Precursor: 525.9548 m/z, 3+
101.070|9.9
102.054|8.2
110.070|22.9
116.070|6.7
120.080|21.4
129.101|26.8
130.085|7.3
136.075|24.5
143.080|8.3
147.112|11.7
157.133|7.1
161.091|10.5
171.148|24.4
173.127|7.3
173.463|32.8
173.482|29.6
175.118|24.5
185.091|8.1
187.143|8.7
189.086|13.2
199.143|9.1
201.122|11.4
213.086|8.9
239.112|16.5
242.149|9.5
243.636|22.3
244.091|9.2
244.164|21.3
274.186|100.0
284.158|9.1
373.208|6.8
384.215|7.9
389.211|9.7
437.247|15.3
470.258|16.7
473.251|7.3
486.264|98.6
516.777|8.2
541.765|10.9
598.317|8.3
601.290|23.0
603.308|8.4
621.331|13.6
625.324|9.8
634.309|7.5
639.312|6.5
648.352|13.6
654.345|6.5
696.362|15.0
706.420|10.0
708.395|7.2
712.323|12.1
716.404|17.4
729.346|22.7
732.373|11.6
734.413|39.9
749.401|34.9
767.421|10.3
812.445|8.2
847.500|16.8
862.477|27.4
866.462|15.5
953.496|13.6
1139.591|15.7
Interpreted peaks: 101.070 = Imm-Q; 110.070 = Imm-H; 171.148 = a2; 173.127 = internal VT-CO; 175.118 = y1; 185.091 = internal PS; 199.143 = b2; 201.122 = internal VT; 213.086 = internal DP; 239.112 = internal TH; 242.149 = internal LQ; 243.636 = y4²⁺; 244.091 = internal QD; 274.186 = y2; 389.211 = y3; 437.247 = b4; 470.258 = internal LLQD; 486.264 = y4; 601.290 = y5; 621.331 = b6; 654.345 = internal PSLLQD; 706.420 = a7; 712.323 = y6-NH3; 716.404 = b7-H2O; 729.346 = y6; 734.413 = b7; 847.500 = b8; 1139.591 = y10
First choice: VVTHPSLLQDPDVR - almost certain, 99%
PTMs: none
Chemical formula: C69H114N20O22
Monoisotopic mass: 1574.8417 Da
Mass error: +0.6 ppm
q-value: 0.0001
Precursor neutral mass: 1574.843 Da

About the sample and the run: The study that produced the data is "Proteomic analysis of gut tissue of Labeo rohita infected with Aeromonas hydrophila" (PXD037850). Material from Labeo rohita was analysed. Conditions of this sample: material: intestine tissue; treatment: vehicle (PBS injection); time: 48 hours post infection. Proteins were proteolysed with trypsin. Note that the data were acquired on Orbitrap Fusion with HCD fragmentation.